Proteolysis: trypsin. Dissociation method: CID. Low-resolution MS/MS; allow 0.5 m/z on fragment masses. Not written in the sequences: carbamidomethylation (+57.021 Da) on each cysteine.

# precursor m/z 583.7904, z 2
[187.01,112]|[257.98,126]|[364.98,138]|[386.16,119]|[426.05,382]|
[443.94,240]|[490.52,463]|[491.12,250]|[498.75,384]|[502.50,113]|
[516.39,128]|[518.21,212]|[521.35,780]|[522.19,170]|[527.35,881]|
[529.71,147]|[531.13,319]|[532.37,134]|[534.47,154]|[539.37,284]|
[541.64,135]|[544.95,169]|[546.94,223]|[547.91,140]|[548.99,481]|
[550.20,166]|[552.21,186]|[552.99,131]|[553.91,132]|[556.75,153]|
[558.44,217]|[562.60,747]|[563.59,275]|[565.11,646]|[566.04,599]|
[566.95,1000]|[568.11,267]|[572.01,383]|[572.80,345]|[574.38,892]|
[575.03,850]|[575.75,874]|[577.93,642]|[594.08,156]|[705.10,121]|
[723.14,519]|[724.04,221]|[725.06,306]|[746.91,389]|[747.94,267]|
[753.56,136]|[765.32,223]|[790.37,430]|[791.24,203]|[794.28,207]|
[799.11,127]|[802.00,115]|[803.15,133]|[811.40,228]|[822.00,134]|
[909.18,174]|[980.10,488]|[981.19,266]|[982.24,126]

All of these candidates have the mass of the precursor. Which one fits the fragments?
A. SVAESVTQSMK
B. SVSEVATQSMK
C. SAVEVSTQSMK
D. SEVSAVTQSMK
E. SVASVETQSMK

E = SVASVETQSMK.

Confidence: 98%
Peak assignments:
187.01 → b(2)
257.98 → b(3)
364.98 → y(3)
443.94 → b(5)
490.52 → y(9)(2+)
574.38 → precursor-H2O(2+)
594.08 → y(5)
723.14 → y(6)
724.04 → y(6) iso1
802.00 → b(8)
822.00 → y(7)
909.18 → y(8)
980.10 → y(9)
981.19 → y(9) iso1